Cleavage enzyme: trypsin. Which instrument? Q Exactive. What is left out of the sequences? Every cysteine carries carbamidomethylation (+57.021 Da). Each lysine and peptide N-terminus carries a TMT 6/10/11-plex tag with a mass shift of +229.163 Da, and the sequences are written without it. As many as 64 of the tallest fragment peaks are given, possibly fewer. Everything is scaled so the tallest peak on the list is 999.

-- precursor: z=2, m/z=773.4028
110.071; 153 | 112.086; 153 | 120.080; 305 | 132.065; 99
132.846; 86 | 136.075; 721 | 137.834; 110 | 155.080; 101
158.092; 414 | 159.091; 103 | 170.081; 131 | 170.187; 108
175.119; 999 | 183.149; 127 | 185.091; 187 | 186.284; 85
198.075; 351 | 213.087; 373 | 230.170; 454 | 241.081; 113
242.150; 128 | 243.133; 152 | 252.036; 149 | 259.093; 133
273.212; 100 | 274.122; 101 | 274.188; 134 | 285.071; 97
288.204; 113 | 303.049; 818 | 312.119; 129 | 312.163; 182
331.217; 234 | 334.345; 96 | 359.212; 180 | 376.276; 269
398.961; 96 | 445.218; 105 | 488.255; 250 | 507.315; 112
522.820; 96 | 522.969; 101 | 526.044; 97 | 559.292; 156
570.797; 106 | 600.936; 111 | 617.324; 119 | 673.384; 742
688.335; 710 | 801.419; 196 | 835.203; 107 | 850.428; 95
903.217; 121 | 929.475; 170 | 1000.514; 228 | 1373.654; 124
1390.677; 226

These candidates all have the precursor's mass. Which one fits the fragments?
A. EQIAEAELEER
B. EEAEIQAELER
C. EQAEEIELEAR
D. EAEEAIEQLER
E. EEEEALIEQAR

B. How many b and y ions match? 3 for A, 9 for B, 4 for C, 4 for D and 3 for E.

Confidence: almost certain
Marked peaks: 175.119 y1 | 688.335 b4 | 230.170 intact tag | 158.092 y1-NH3 | 488.255 b2 | 331.217 a1 | 1000.514 b7 | 801.419 b5 | 359.212 b1 | 929.475 b6 | 559.292 b3 | 112.086 immonium R-NH3 | 617.324 y5